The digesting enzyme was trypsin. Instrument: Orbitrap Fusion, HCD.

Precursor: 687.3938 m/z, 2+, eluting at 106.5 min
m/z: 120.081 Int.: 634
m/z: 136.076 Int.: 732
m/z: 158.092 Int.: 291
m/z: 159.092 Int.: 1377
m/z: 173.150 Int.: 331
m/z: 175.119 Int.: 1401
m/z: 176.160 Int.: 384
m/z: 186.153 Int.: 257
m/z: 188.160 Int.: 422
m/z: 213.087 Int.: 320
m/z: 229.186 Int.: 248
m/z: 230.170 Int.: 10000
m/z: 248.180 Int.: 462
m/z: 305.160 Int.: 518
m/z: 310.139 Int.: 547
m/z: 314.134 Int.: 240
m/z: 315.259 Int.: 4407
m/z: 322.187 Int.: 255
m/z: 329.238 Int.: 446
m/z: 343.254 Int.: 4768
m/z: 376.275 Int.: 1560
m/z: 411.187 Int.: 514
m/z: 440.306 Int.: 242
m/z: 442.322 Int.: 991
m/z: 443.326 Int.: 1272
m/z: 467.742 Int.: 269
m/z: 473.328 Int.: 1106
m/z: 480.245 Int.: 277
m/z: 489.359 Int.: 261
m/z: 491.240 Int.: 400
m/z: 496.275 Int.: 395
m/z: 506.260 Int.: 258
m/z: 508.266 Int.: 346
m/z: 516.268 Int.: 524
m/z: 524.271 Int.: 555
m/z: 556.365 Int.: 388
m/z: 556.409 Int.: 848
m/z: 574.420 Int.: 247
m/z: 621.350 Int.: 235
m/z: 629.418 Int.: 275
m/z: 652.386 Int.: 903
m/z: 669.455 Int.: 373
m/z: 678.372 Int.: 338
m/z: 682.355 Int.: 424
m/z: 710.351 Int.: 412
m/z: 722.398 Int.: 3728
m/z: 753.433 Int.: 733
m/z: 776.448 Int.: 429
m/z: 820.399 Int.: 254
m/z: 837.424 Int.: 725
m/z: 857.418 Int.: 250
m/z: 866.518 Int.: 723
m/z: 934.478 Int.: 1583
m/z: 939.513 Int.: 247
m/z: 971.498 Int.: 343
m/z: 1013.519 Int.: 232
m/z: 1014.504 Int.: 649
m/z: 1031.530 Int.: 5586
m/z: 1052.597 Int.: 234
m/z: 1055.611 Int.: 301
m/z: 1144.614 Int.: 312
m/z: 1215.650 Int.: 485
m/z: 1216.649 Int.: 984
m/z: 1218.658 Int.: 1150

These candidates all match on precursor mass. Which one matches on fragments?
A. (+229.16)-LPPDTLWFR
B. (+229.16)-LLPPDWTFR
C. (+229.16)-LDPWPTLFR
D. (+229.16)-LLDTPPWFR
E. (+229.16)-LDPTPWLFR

A, that is, (+229.16)-LPPDTLWFR. Number of matched b and y ions: 16 for A, 7 for B, 7 for C, 8 for D and 9 for E.

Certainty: secure, 99%
Fragment assignments: 230.170 = intact tag; 1031.530 = y8+; 343.254 = b1+; 315.259 = a1+; 722.398 = y5+; 934.478 = y7+; 175.119 = y1+; 159.092 = W immonium; 652.386 = b4+; 753.433 = b5+; 837.424 = y6+; 866.518 = b6+; 1014.504 = y8-NH3+; 120.081 = F immonium; 524.271 = PPDTL internal; 310.139 = PPD internal; 516.268 = y8++; 305.160 = y2-NH3+; 411.187 = PPDT internal; 710.351 = PPDTLW internal; 491.240 = y3-NH3+; 508.266 = y3+; 213.087 = PD internal; 158.092 = y1-NH3+; 467.742 = y7++; 322.187 = y2+; 820.399 = y6-NH3+; 440.306 = b2+; 314.134 = PDT internal; 621.350 = y4+; 1052.597 = b7+; 1013.519 = y8-H2O+